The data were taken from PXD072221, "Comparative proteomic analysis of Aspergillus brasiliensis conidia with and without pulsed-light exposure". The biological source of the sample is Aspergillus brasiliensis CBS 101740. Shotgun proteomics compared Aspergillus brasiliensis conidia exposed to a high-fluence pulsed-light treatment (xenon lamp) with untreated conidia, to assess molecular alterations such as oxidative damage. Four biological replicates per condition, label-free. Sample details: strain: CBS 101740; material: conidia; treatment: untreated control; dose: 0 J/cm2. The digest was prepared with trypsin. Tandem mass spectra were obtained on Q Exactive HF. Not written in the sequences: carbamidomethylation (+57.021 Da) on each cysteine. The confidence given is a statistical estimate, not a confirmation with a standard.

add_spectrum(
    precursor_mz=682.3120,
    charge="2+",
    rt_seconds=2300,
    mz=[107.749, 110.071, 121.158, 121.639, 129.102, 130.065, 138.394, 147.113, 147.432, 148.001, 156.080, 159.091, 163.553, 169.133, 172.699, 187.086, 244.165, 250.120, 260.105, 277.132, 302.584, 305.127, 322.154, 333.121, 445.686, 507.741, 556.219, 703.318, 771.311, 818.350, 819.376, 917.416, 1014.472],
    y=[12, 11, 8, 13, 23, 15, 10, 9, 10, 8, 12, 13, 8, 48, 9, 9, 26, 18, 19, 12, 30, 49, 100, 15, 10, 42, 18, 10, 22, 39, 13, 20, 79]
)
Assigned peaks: 129.102 is y1-H2O, 147.113 is y1, 159.091 is immonium W, 244.165 is y2, 322.154 is a2, 507.741 is y9²⁺, 556.219 is internal-PVDDE, 703.318 is y6, 818.350 is y7, 917.416 is y8, 1014.472 is y9
Top candidate: WYPVDDESQPK 99%
Mods: none; Calculated monoisotopic mass: 1362.6092 Da; Mass error: +0.2 ppm; Bonds covered: 6 of 10; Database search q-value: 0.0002; Neutral mass: 1362.609 Da; Order taken from the database: W1-Y2, D6-Q9